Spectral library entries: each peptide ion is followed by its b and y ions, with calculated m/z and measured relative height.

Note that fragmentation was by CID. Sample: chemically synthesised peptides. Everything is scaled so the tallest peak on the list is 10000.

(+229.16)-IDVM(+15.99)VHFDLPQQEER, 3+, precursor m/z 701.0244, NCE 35
(304.162, 1200) y2 / (343.254, 500) b1 / (393.691, 600) y6²⁺ / (433.204, 600) y3 / (450.233, 200) y7²⁺ / (458.281, 3201) b2 / (470.760, 5298) b6²⁺ / (544.294, 2900) b7²⁺ / (557.350, 1200) b3 / (561.263, 800) y4 /
(581.280, 600) y9²⁺ / (601.807, 8101) b8²⁺ / (649.810, 3601) y10²⁺ / (658.350, 6699) b9²⁺ / (689.321, 1100) y5 / (704.385, 700) b4 / (706.876, 100) b10²⁺ / (770.905, 600) b11²⁺ / (772.862, 200) y12²⁺ / (786.374, 10000) y6 /
(803.453, 3501) b5 / (822.396, 1100) y13²⁺ / (834.935, 500) b12²⁺ / (879.909, 400) y14²⁺ / (899.458, 5698) y7 / (940.512, 600) b6 / (963.977, 1500) b14²⁺ / (1014.485, 4399) y8 / (1161.553, 3799) y9 / (1202.608, 100) b8 /
(1298.612, 400) y10 / (1315.692, 400) b9

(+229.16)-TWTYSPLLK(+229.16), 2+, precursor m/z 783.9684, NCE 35
(331.218, 1023) b1 / (376.276, 10000) y1 / (489.360, 1818) y2 / (517.297, 1023) b2 / (602.444, 568) y3 / (618.345, 2159) b3 / (699.497, 4773) y4 / (786.529, 341) y5 / (868.440, 2727) b5 / (949.592, 1932) y6 /
(965.493, 114) b6 / (1050.640, 2046) y7 / (1078.577, 1136) b7 / (1191.661, 1477) b8 / (1236.719, 1591) y8

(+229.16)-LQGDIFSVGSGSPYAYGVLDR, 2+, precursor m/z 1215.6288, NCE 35
(343.254, 300) b1 / (403.230, 200) y3 / (471.313, 1300) b2 / (502.298, 200) y4 / (528.334, 600) b3 / (559.320, 700) y5 / (570.788, 100) y10²⁺ / (642.815, 500) y12²⁺ / (643.361, 10000) b4 / (671.325, 100) y13²⁺ /
(720.859, 100) y14²⁺ / (722.383, 1000) y6 / (756.445, 3000) b5 / (764.376, 100) y15²⁺ / (793.420, 900) y7 / (837.910, 200) y16²⁺ / (894.452, 200) y17²⁺ / (903.514, 3799) b6 / (951.965, 100) y18²⁺ / (956.484, 500) y8 /
(980.476, 100) y19²⁺ / (990.546, 2900) b7 / (1044.505, 300) y20²⁺ / (1053.536, 4399) y9 / (1089.614, 2400) b8 / (1140.568, 1600) y10 / (1146.636, 1600) b9 / (1197.590, 2800) y11 / (1233.668, 600) b10 / (1284.622, 1400) y12 /
(1290.689, 900) b11 / (1341.643, 7900) y13 / (1377.721, 2300) b12 / (1440.712, 2200) y14 / (1474.774, 100) b13 / (1527.744, 3701) y15 / (1637.837, 700) b14 / (1674.812, 3201) y16 / (1708.874, 800) b15 / (1787.896, 4500) y17 /
(1871.938, 700) b16 / (1902.923, 400) y18 / (1928.959, 200) b17 / (1959.945, 1400) y19